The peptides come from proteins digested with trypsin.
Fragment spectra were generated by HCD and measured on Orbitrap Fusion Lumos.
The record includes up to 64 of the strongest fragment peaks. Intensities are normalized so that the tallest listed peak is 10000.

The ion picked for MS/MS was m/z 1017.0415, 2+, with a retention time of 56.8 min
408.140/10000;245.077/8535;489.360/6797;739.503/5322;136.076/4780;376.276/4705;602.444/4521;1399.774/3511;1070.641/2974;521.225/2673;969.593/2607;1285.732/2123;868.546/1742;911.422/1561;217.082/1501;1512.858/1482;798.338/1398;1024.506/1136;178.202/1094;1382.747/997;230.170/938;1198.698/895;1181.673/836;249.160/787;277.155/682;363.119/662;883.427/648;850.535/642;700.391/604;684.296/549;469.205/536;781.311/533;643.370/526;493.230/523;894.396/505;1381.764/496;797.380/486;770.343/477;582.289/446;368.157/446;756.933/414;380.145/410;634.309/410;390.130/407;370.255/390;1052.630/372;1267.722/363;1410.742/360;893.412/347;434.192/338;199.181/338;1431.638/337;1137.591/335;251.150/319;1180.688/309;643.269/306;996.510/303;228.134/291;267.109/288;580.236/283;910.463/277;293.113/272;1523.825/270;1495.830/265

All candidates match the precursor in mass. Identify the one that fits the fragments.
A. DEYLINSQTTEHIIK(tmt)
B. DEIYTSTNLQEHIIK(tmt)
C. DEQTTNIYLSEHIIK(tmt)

A, i.e. DEYLINSQTTEHIIK(tmt). Totals of matched b and y ions: 19 for A, 10 for B and 7 for C.

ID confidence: almost certain
What each peak is: 136.076 is Imm-Y | 217.082 is a2 | 228.134 is internal IN | 230.170 is intact tag | 245.077 is b2 | 249.160 is internal YL-CO | 251.150 is internal HI | 267.109 is internal EH | 277.155 is internal YL | 293.113 is internal EY | 368.157 is internal TEH | 376.276 is y1 | 380.145 is a3 | 390.130 is b3-H2O | 408.140 is b3 | 469.205 is internal TTEH | 489.360 is y2 | 493.230 is a4 | 521.225 is b4 | 602.444 is y3 | 634.309 is b5 | 643.370 is y9²⁺ | 700.391 is y10²⁺ | 739.503 is y4 | 756.933 is y11²⁺ | 850.535 is y5-H2O | 868.546 is y5 | 969.593 is y6 | 1052.630 is y7-H2O | 1070.641 is y7 | 1180.688 is y8-H2O | 1181.673 is y8-NH3 | 1198.698 is y8 | 1267.722 is y9-H2O | 1285.732 is y9 | 1381.764 is y10-H2O | 1382.747 is y10-NH3 | 1399.774 is y10 | 1431.638 is b12 | 1495.830 is y11-NH3 | 1512.858 is y11